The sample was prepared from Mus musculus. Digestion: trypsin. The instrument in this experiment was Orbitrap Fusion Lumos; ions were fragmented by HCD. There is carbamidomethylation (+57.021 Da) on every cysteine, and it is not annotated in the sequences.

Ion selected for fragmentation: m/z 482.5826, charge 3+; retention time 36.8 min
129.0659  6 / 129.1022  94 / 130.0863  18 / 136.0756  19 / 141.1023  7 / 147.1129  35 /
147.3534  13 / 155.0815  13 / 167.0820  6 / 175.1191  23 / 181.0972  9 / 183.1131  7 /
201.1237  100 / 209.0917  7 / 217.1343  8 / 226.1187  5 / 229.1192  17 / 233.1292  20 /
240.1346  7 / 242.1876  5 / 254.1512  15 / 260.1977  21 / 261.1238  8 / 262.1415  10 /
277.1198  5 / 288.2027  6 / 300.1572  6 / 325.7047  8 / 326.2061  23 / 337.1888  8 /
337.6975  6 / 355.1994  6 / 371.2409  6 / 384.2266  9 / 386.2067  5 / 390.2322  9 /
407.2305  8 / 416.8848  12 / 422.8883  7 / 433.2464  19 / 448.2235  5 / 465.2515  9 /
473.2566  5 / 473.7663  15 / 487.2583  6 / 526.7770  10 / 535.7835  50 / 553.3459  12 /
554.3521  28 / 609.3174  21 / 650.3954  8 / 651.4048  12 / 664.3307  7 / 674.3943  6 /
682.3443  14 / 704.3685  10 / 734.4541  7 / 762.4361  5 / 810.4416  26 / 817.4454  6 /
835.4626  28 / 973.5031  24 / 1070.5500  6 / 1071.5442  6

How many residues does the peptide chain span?
A total of 11 residues.

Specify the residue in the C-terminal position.
Lysine, i.e. K.

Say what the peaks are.
201.1237 (a2), 129.1022 (y1-H2O), 535.7835 (y8^2), 147.1129 (y1), 810.4416 (y6), 973.5031 (y7), 609.3174 (y9^2), 136.0756 (imm(Y)), 130.0863 (y1-NH3), 229.1192 (b2), 682.3443 (y5), 262.1415 (y2), 526.7770 (y8-H2O^2), 390.2322 (y3), 664.3307 (y5-H2O), 1071.5442 (y8 iso1), 1070.5500 (y8), 487.2583 (y7^2)

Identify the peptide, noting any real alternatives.
DLFPYKEYKDK
Estimated confidence: 0.99

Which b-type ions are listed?
b2.